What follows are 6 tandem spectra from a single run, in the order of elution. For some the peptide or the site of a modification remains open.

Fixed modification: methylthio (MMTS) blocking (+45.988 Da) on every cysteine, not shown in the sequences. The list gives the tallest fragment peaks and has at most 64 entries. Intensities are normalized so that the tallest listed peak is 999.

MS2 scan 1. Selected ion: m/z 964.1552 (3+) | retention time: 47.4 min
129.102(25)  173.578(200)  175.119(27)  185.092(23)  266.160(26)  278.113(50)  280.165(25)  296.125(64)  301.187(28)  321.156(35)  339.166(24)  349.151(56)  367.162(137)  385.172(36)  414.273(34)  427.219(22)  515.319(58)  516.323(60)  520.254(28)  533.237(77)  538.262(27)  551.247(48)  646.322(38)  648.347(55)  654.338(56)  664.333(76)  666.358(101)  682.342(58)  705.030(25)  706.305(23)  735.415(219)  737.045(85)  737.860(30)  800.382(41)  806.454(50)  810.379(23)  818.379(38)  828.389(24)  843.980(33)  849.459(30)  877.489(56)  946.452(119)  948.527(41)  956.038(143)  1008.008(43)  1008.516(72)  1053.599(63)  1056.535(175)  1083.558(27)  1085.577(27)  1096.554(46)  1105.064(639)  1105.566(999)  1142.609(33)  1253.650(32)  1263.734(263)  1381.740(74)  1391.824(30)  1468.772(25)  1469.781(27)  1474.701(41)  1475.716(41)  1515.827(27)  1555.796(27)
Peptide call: EPSAPSIPPPAYQSSPAAGHAAAPPTPAPR [probable]
Fragment matches:
129.102(25)[?]  173.578(200)[?]  175.119(27)[y(1)]  185.092(23)[?]  266.160(26)[?]  278.113(50)[?]  280.165(25)[?]  296.125(64)[b(3)-H2O]  301.187(28)[?]  321.156(35)[?]  339.166(24)[?]  349.151(56)[?]  367.162(137)[b(4)-H2O]  385.172(36)[b(4)]  414.273(34)[?]  427.219(22)[?]  515.319(58)[?]  516.323(60)[?]  520.254(28)[?]  533.237(77)[?]  538.262(27)[?]  551.247(48)[b(6)-H2O]  646.322(38)[?]  648.347(55)[?]  654.338(56)[?]  664.333(76)[b(7)-H2O]  666.358(101)[?]  682.342(58)[b(7)]  705.030(25)[?]  706.305(23)[?]  735.415(219)[y(7)]  737.045(85)[?]  737.860(30)[?]  800.382(41)[?]  806.454(50)[y(8)]  810.379(23)[?]  818.379(38)[?]  828.389(24)[?]  843.980(33)[?]  849.459(30)[?]  877.489(56)[y(9)]  946.452(119)[?]  948.527(41)[y(10)]  956.038(143)[?]  1008.008(43)[y(21)++]  1008.516(72)[y(21)++ 13C]  1053.599(63)[?]  1056.535(175)[y(22)++]  1083.558(27)[?]  1085.577(27)[y(11)]  1096.554(46)[y(23)-NH3++]  1105.064(639)[y(23)++]  1105.566(999)[y(23)++ 13C]  1142.609(33)[y(12)]  1253.650(32)[y(26)++]  1263.734(263)[?]  1381.740(74)[y(15)]  1391.824(30)[?]  1468.772(25)[y(16)]  1469.781(27)[y(16) 13C]  1474.701(41)[?]  1475.716(41)[?]  1515.827(27)[?]  1555.796(27)[y(17)]
Probable second peptide in the scan: EIGTHKPLPGITVGDIGPK (2+, m/z 965.04): 301.187 y(3) | 414.273 y(4) | 538.262 b(5) | 666.358 b(6) | 1053.599 y(11) | 1263.734 y(13) | 1391.824 y(14) | 1515.827 b(15)

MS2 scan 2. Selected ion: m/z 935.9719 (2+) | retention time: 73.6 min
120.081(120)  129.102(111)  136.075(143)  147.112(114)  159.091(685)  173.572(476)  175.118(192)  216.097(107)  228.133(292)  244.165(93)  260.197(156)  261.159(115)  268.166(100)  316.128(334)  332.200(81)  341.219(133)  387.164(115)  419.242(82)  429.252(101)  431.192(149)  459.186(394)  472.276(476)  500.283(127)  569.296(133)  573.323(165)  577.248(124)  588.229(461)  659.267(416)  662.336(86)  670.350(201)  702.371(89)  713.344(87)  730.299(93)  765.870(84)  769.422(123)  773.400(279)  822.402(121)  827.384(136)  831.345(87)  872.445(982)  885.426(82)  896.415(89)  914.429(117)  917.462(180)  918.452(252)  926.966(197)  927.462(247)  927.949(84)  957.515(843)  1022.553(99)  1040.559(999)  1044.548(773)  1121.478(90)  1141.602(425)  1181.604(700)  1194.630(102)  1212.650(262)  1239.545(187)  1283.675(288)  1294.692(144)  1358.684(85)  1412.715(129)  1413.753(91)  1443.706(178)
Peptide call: LNLSCIHSPVVNELMR [secure]
Fragment matches:
120.081(120)[?]  129.102(111)[?]  136.075(143)[?]  147.112(114)[?]  159.091(685)[?]  173.572(476)[?]  175.118(192)[y(1)]  216.097(107)[?]  228.133(292)[b(2)]  244.165(93)[?]  260.197(156)[?]  261.159(115)[?]  268.166(100)[?]  316.128(334)[?]  332.200(81)[?]  341.219(133)[b(3)]  387.164(115)[?]  419.242(82)[y(3)]  429.252(101)[?]  431.192(149)[?]  459.186(394)[?]  472.276(476)[?]  500.283(127)[?]  569.296(133)[?]  573.323(165)[?]  577.248(124)[b(5)]  588.229(461)[?]  659.267(416)[?]  662.336(86)[y(5)]  670.350(201)[?]  702.371(89)[?]  713.344(87)[y(12)-H2O++]  730.299(93)[?]  765.870(84)[y(13)++]  769.422(123)[?]  773.400(279)[?]  822.402(121)[y(14)++]  827.384(136)[b(7)]  831.345(87)[?]  872.445(982)[?]  885.426(82)[?]  896.415(89)[b(8)-H2O]  914.429(117)[b(8)]  917.462(180)[?]  918.452(252)[?]  926.966(197)[precursor-H2O++]  927.462(247)[precursor-NH3++]  927.949(84)[?]  957.515(843)[y(8)]  1022.553(99)[?]  1040.559(999)[?]  1044.548(773)[y(9)]  1121.478(90)[?]  1141.602(425)[?]  1181.604(700)[y(10)]  1194.630(102)[?]  1212.650(262)[?]  1239.545(187)[?]  1283.675(288)[?]  1294.692(144)[y(11)]  1358.684(85)[?]  1412.715(129)[?]  1413.753(91)[?]  1443.706(178)[y(12)]

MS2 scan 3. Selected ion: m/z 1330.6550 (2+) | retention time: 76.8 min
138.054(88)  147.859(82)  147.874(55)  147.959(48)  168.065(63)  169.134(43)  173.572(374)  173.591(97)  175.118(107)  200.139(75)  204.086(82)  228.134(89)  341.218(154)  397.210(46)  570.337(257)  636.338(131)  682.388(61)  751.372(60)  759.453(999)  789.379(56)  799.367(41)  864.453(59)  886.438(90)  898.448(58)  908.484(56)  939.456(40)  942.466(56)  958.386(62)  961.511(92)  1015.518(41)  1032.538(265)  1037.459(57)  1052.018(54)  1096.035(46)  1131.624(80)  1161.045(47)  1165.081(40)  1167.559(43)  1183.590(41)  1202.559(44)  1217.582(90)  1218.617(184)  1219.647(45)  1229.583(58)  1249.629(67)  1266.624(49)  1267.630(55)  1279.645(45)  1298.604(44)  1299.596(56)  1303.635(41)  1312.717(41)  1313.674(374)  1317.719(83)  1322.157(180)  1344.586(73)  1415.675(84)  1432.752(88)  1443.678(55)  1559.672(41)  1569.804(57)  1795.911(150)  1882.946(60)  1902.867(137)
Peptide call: KPVEGYDISFLITNFHTEQMYK [uncertain]; or SRYTTPAGEVRYAAVTQFEATDAR [outside chance]
Another sequence also explains some of the peaks.
Fragment matches (top candidate):
138.054(88)[?]  147.859(82)[?]  147.874(55)[?]  147.959(48)[?]  168.065(63)[?]  169.134(43)[?]  173.572(374)[?]  173.591(97)[?]  175.118(107)[?]  200.139(75)[?]  204.086(82)[?]  228.134(89)[?]  341.218(154)[?]  397.210(46)[?]  570.337(257)[?]  636.338(131)[?]  682.388(61)[?]  751.372(60)[?]  759.453(999)[?]  789.379(56)[b(7)]  799.367(41)[y(6)]  864.453(59)[?]  886.438(90)[?]  898.448(58)[?]  908.484(56)[?]  939.456(40)[?]  942.466(56)[?]  958.386(62)[?]  961.511(92)[?]  1015.518(41)[?]  1032.538(265)[?]  1037.459(57)[?]  1052.018(54)[?]  1096.035(46)[?]  1131.624(80)[?]  1161.045(47)[?]  1165.081(40)[?]  1167.559(43)[b(20)-NH3++]  1183.590(41)[?]  1202.559(44)[?]  1217.582(90)[?]  1218.617(184)[?]  1219.647(45)[?]  1229.583(58)[?]  1249.629(67)[b(11)]  1266.624(49)[y(21)++]  1267.630(55)[?]  1279.645(45)[?]  1298.604(44)[y(10)]  1299.596(56)[?]  1303.635(41)[?]  1312.717(41)[?]  1313.674(374)[?]  1317.719(83)[?]  1322.157(180)[precursor-NH3++]  1344.586(73)[?]  1415.675(84)[?]  1432.752(88)[?]  1443.678(55)[?]  1559.672(41)[?]  1569.804(57)[?]  1795.911(150)[?]  1882.946(60)[?]  1902.867(137)[?]

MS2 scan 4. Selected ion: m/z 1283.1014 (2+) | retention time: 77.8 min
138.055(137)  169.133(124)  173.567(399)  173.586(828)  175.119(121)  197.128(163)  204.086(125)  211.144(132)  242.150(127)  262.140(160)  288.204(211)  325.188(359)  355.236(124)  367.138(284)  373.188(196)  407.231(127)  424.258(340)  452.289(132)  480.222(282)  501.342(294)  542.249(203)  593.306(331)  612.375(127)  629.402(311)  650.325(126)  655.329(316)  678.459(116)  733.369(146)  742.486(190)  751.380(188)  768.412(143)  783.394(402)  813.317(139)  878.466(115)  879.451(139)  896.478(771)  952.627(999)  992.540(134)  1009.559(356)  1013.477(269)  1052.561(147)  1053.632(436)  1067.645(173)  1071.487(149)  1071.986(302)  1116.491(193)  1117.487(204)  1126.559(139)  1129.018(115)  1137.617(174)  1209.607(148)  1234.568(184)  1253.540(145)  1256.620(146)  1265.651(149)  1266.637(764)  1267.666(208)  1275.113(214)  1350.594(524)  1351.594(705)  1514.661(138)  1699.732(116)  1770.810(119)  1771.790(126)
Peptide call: VPLNPFQANAYPHGFVDCSSIDK [probable]
Fragment matches:
138.055(137)[?]  169.133(124)[a(2)]  173.567(399)[?]  173.586(828)[?]  175.119(121)[?]  197.128(163)[b(2)]  204.086(125)[?]  211.144(132)[?]  242.150(127)[?]  262.140(160)[y(2)]  288.204(211)[?]  325.188(359)[?]  355.236(124)[?]  367.138(284)[?]  373.188(196)[?]  407.231(127)[b(4)-NH3]  424.258(340)[b(4)]  452.289(132)[?]  480.222(282)[?]  501.342(294)[?]  542.249(203)[?]  593.306(331)[?]  612.375(127)[?]  629.402(311)[?]  650.325(126)[?]  655.329(316)[?]  678.459(116)[?]  733.369(146)[?]  742.486(190)[?]  751.380(188)[?]  768.412(143)[?]  783.394(402)[?]  813.317(139)[y(7)]  878.466(115)[?]  879.451(139)[?]  896.478(771)[?]  952.627(999)[?]  992.540(134)[?]  1009.559(356)[?]  1013.477(269)[?]  1052.561(147)[b(10)]  1053.632(436)[?]  1067.645(173)[?]  1071.487(149)[y(19)++]  1071.986(302)[y(19)++ 13C]  1116.491(193)[y(10)]  1117.487(204)[y(10) 13C]  1126.559(139)[?]  1129.018(115)[?]  1137.617(174)[?]  1209.607(148)[?]  1234.568(184)[?]  1253.540(145)[y(11)]  1256.620(146)[?]  1265.651(149)[?]  1266.637(764)[?]  1267.666(208)[?]  1275.113(214)[?]  1350.594(524)[y(12)]  1351.594(705)[y(12) 13C]  1514.661(138)[?]  1699.732(116)[?]  1770.810(119)[?]  1771.790(126)[?]

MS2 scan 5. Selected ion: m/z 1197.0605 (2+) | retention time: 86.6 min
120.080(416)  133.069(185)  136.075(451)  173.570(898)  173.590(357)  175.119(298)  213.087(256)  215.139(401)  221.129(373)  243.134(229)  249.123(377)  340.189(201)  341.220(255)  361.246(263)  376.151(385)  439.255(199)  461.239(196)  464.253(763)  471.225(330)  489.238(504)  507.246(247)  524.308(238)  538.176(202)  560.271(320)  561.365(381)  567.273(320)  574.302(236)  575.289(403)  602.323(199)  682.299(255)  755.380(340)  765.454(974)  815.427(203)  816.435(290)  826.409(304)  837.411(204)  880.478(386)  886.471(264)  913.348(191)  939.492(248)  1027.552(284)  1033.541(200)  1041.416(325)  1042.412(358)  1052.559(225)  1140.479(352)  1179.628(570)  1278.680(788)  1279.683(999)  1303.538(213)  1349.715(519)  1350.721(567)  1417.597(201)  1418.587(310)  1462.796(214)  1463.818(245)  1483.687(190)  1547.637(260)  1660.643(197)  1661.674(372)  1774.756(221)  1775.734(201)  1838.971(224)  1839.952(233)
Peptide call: TFCGTPDYIAPEIIAYQPYGK [probable]
Fragment matches:
120.080(416)[imm(F)]  133.069(185)[?]  136.075(451)[imm(Y)]  173.570(898)[?]  173.590(357)[?]  175.119(298)[?]  213.087(256)[?]  215.139(401)[?]  221.129(373)[a(2)]  243.134(229)[?]  249.123(377)[b(2)]  340.189(201)[internal PEI]  341.220(255)[?]  361.246(263)[?]  376.151(385)[internal PDY]  439.255(199)[?]  461.239(196)[?]  464.253(763)[y(4)]  471.225(330)[?]  489.238(504)[internal PDYI]  507.246(247)[?]  524.308(238)[internal PEIIA]  538.176(202)[b(5)-H2O]  560.271(320)[internal PDYIA]  561.365(381)[?]  567.273(320)[?]  574.302(236)[?]  575.289(403)[y(5)-NH3]  602.323(199)[?]  682.299(255)[?]  755.380(340)[y(6)]  765.454(974)[?]  815.427(203)[?]  816.435(290)[?]  826.409(304)[y(7)]  837.411(204)[?]  880.478(386)[?]  886.471(264)[?]  913.348(191)[?]  939.492(248)[y(8)]  1027.552(284)[?]  1033.541(200)[?]  1041.416(325)[?]  1042.412(358)[?]  1052.559(225)[y(9)]  1140.479(352)[?]  1179.628(570)[?]  1278.680(788)[y(11)]  1279.683(999)[y(11) 13C]  1303.538(213)[?]  1349.715(519)[y(12)]  1350.721(567)[y(12) 13C]  1417.597(201)[?]  1418.587(310)[?]  1462.796(214)[y(13)]  1463.818(245)[?]  1483.687(190)[?]  1547.637(260)[?]  1660.643(197)[?]  1661.674(372)[?]  1774.756(221)[?]  1775.734(201)[?]  1838.971(224)[?]  1839.952(233)[?]

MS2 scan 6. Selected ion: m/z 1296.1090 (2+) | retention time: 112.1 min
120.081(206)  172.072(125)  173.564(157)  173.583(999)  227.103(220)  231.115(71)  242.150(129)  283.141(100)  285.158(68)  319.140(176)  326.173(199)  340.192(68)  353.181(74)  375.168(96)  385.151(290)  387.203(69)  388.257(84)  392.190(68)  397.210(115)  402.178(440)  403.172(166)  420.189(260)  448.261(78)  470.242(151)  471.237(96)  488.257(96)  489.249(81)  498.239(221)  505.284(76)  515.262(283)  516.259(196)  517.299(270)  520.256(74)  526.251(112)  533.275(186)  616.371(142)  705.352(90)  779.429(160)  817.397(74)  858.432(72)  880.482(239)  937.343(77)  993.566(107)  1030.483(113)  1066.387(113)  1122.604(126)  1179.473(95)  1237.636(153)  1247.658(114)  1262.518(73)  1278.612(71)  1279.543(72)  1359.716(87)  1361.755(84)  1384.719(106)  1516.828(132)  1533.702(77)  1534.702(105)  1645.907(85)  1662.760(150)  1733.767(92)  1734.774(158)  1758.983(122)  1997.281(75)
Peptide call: GNFTLPEVAECFDEITYVELQK [secure]
Fragment matches:
120.081(206)[imm(F)]  172.072(125)[b(2)]  173.564(157)[?]  173.583(999)[?]  227.103(220)[?]  231.115(71)[?]  242.150(129)[?]  283.141(100)[?]  285.158(68)[?]  319.140(176)[b(3)]  326.173(199)[internal PEV]  340.192(68)[?]  353.181(74)[?]  375.168(96)[?]  385.151(290)[?]  387.203(69)[?]  388.257(84)[y(3)]  392.190(68)[?]  397.210(115)[internal PEVA]  402.178(440)[b(4)-H2O]  403.172(166)[?]  420.189(260)[b(4)]  448.261(78)[?]  470.242(151)[?]  471.237(96)[?]  488.257(96)[?]  489.249(81)[?]  498.239(221)[?]  505.284(76)[?]  515.262(283)[b(5)-H2O]  516.259(196)[?]  517.299(270)[y(4)]  520.256(74)[?]  526.251(112)[internal PEVAE]  533.275(186)[b(5)]  616.371(142)[y(5)]  705.352(90)[?]  779.429(160)[y(6)]  817.397(74)[?]  858.432(72)[b(8)]  880.482(239)[y(7)]  937.343(77)[?]  993.566(107)[y(8)]  1030.483(113)[?]  1066.387(113)[?]  1122.604(126)[y(9)]  1179.473(95)[?]  1237.636(153)[y(10)]  1247.658(114)[?]  1262.518(73)[?]  1278.612(71)[?]  1279.543(72)[?]  1359.716(87)[?]  1361.755(84)[?]  1384.719(106)[y(11)]  1516.828(132)[?]  1533.702(77)[y(12)]  1534.702(105)[y(12) 13C]  1645.907(85)[?]  1662.760(150)[y(13)]  1733.767(92)[y(14)]  1734.774(158)[y(14) 13C]  1758.983(122)[?]  1997.281(75)[?]

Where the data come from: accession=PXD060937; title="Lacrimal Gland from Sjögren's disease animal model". The analysed material came from Mus musculus. The sample: material: lacrimal gland; strain: NOR/LtJ (NOD-derived); health: Sjögren's disease model (dry eye); time: 38 weeks of age; extract: urea lysate, S-Trap tryptic digest. The proteins underwent trypsin digestion. The mass spectrometer used was Orbitrap Fusion ETD, with HCD as the fragmentation method.